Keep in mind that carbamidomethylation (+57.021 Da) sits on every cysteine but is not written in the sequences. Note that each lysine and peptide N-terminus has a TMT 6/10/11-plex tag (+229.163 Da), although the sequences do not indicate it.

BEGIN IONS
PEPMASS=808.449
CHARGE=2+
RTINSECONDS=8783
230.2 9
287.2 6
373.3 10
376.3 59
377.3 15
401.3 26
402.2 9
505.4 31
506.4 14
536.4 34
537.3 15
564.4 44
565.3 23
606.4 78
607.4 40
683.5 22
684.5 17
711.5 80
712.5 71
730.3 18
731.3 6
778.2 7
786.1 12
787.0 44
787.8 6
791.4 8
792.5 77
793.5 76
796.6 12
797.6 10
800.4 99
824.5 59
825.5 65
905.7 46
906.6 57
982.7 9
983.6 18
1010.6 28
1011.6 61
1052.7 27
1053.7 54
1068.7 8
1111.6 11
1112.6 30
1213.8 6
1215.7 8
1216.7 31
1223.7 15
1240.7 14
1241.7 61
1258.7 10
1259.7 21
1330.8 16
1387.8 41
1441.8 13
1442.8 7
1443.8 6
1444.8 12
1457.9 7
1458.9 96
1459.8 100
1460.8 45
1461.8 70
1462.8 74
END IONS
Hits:
- GNYFLWTEK [0.99]
Explained intensity: 36%
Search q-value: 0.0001
Species: Homo sapiens
Fragment assignments: [(711.5, "b4+"), (606.4, "y3+"), (792.5, "y4+"), (376.3, "y1+"), (824.5, "b5+"), (905.7, "y5+"), (564.4, "b3+"), (607.4, "y3+ isotope"), (536.4, "a3+"), (505.4, "y2+"), (1010.6, "b6+"), (1052.7, "y6+"), (401.3, "b2+"), (683.5, "a4+"), (1223.7, "b8-NH3+"), (377.3, "y1+ isotope"), (1240.7, "b8+"), (506.4, "y2+ isotope"), (1111.6, "b7+"), (373.3, "a2+"), (402.2, "b2+ isotope"), (1215.7, "y7+"), (287.2, "b1+")]

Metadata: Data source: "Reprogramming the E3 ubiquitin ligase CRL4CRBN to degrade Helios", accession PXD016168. Biological source: Homo sapiens. The sample: run type: fraction series; strain: Jurkat; material: cells; health: T-cell acute lymphoblastic leukemia cell line; time: 4 hours; tmt channels: vehicle (DMSO) x3, ALV1 1 µM, ALV2 1 µM; fraction: 10. enzyme=trypsin. Fragmentation by CID; spectra measured on Orbitrap Fusion Lumos. Expect fragment mass errors of up to 0.5 m/z.